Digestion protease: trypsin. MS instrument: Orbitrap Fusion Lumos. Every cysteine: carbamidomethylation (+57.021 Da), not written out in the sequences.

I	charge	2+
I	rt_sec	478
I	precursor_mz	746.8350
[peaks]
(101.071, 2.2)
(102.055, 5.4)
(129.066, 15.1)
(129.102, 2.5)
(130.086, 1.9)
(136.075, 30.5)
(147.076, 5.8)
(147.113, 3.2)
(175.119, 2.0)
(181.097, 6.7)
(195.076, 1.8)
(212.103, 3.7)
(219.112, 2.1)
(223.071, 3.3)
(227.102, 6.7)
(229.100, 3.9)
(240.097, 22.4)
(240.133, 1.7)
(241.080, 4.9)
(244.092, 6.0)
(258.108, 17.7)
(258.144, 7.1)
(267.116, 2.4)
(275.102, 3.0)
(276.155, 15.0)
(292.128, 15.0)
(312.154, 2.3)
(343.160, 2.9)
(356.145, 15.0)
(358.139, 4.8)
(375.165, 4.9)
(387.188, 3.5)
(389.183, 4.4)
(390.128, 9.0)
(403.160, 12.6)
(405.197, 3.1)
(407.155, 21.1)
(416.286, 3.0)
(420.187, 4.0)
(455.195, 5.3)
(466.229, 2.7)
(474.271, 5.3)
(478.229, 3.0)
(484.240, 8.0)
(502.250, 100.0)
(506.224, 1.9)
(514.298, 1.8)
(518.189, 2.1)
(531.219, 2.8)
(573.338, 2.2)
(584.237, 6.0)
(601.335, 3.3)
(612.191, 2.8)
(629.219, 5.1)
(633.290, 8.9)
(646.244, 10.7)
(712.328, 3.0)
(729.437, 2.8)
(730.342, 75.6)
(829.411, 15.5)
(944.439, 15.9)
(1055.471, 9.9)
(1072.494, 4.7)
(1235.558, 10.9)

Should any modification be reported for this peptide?
None.

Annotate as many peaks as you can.
147.11 y1 +K, 276.16 y2 +E, 405.20 y3 +E, 502.25 y4 +P, 633.29 y5 +M, 730.34 y6 +P, 829.41 y7 +V, 944.44 y8 +D, 1072.49 y9 +Q, 1235.56 y10 +Y, 258.11 b2 +EQ, 129.10 y1-H2O, 130.09 y1-NH3, 258.14 y2-H2O, 387.19 y3-H2O, 484.24 y4-H2O, 712.33 y6-H2O, 1055.47 y9-NH3, 240.10 b2-H2O, 241.08 b2-NH3, 403.16 b3-H2O, 531.22 b4-H2O, 646.24 b5-H2O, 102.06 a1, 227.10 internal PE, 229.10 internal PM, 244.09 internal QD, 292.13 internal QY, 312.15 internal DVP, 343.16 internal QDV, 356.15 internal PEE, 407.16 internal YQD, 420.19 internal QYQ, 455.20 internal PMPE, 506.22 internal YQDV, 584.24 internal PMPEE, 101.07 immonium Q, 136.08 immonium Y

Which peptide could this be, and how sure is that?
1. EQYQDVPMPEEK (confidence 0.99)

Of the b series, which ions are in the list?
b2.

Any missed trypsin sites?
No.